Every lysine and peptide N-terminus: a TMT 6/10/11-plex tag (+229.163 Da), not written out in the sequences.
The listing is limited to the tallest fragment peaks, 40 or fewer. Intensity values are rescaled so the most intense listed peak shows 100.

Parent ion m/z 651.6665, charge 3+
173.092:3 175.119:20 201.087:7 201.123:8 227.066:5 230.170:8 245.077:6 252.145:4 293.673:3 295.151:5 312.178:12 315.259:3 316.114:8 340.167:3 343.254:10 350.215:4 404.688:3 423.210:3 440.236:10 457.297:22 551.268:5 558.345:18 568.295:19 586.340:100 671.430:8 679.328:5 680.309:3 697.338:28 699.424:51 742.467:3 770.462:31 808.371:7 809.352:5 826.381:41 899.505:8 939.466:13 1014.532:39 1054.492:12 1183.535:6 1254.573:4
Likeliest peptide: LNELAEDIEEQQHR
Conf.: 99%
Modified residues: only the fixed ones; Chemical formula: C79[13C]4H134N23[15N]O30; Monoisotopic mass: 1951.9802 Da; Bond coverage: 13 of 13; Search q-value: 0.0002; Neutral mass: 1951.978 Da; Order not fixed by the main ion series: none
What each peak is: int AE-CO 173.09 | y1 175.12 | int AE 201.09 | int ED-H2O 227.07 | intact tag 230.17 | int ED 245.08 | y2-NH3 295.15 | y2 312.18 | a1 315.26 | int AED 316.11 | y5-H2O++ 340.17 | b1 343.25 | y6-H2O++ 404.69 | y3-NH3 423.21 | y3 440.24 | b2 457.30 | y4-NH3 551.27 | a3 558.35 | y4 568.30 | b3 586.34 | a4 671.43 | y5-H2O 679.33 | y5-NH3 680.31 | y5 697.34 | b4 699.42 | a5 742.47 | b5 770.46 | y6-H2O 808.37 | y6-NH3 809.35 | y6 826.38 | b6 899.51 | y7 939.47 | b7 1014.53 | y8 1054.49 | y9 1183.54 | y10 1254.57

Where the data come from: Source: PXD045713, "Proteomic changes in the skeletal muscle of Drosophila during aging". Source species: Drosophila melanogaster. Conditions of this sample: run type: fraction series; strain: w1118; material: thorax (skeletal muscle), male; mixed conditions: age 1 week and 8 weeks; fraction: 1. Cleaved with trypsin. Instrument = Orbitrap Fusion; fragmentation = HCD.